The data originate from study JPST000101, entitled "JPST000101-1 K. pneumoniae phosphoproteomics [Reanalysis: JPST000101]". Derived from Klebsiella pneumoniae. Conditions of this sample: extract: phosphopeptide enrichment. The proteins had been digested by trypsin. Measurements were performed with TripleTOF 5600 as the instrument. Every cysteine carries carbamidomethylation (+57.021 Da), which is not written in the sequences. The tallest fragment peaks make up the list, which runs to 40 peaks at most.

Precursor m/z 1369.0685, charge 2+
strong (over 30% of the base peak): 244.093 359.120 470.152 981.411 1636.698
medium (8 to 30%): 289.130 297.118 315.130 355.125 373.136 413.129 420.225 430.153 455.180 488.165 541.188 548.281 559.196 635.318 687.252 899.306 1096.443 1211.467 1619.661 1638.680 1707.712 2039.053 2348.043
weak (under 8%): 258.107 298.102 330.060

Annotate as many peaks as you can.
244.093 = b3, 258.107 = internal GAE, 289.130 = internal CK, 315.130 = internal DAQ, 355.125 = b4-H2O, 359.120 = internal QDD, 373.136 = b4, 420.225 = y3, 430.153 = internal DAQD, 470.152 = b5-H2O, 488.165 = b5, 541.188 = b6-H2O, 548.281 = y5, 559.196 = b6, 635.318 = y6, 687.252 = b7, 899.306 = b9-H2O, 981.411 = y9, 1096.443 = y10, 1211.467 = y11, 1619.661 = y15-NH3, 1636.698 = y15, 1707.712 = y16

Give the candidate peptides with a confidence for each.
  DGAEDAQDDLAPSIQDDGCESGACKI - firm

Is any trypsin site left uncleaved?
1, C-terminal to K25.

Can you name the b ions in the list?
b3, b4, b5, b6 and b7.

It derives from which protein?
Ribonucleoside-diphosphate reductase 1 subunit alpha (KPZU09_70770, A0A919LSB1), residues 429 to 454 (not unique: other genes encoding it, 1).

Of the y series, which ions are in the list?
y3, y5, y6, y9, y10, y11, y15 and y16.